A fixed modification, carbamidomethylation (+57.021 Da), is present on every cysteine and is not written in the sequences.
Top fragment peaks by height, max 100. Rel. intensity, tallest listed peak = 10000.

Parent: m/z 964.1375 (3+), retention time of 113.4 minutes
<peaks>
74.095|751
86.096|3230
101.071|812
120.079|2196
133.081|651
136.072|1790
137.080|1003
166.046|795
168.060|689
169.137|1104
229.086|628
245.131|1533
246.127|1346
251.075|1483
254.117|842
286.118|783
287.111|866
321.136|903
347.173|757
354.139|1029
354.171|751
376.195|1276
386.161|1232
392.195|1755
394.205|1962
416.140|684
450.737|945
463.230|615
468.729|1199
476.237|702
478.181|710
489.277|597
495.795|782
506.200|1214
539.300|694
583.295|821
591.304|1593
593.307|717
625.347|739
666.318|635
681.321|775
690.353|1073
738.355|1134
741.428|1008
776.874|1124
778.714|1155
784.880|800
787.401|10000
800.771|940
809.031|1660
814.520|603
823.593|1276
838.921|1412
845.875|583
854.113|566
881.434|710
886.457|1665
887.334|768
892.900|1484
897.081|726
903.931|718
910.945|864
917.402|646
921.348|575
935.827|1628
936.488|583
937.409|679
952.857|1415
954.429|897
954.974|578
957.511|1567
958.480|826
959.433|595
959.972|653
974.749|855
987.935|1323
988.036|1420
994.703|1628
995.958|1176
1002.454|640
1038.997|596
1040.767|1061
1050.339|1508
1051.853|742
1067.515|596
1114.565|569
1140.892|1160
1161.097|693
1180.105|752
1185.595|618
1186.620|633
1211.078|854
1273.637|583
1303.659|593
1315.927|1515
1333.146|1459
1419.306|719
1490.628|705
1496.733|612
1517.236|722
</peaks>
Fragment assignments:
376.195  y4
489.277  y5 +L
690.353  y7 +SN
787.401  y8 +P
394.205  y8^2
957.511  y10 +GL
1185.595  y12 +NN
593.307  y12^2
245.131  b2 +LM
392.195  b3 +F
463.230  b4 +A
591.304  b5 +Q
738.355  b6 +F
954.429  b8 +SE
1067.515  b9 +L
666.318  y13-NH3^2
903.931  y17-NH3^2
959.972  y18-H2O^2
937.409  b8-NH3
347.173  int. FAQ
86.096  imm L/I
101.071  imm Q
120.079  imm F
Candidates:
#1 LMFAQFSELVNDFYNNGLPSNLSGGR 99%
Molecular formula: C129H192N34O40S
Calculated monoisotopic mass: 2889.3756 Da
Explained intensity: 33%
Backbone bonds with an ion: 13 of 25
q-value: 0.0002
Order not fixed by the main ion series: L1-M2, S7-E8, V10-Y14, G17-L18, S20-N21, S23-R26

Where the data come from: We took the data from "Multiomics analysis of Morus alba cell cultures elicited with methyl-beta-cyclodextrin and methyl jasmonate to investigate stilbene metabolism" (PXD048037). Sample origin: Morus alba. Recorded for this sample: material: suspension culture cells; extract: total protein, phenol extraction, tryptic digest; time: 48 h. Protein cleavage by trypsin. Data were collected with CID fragmentation on 6550 iFunnel Q-TOF LC/MS.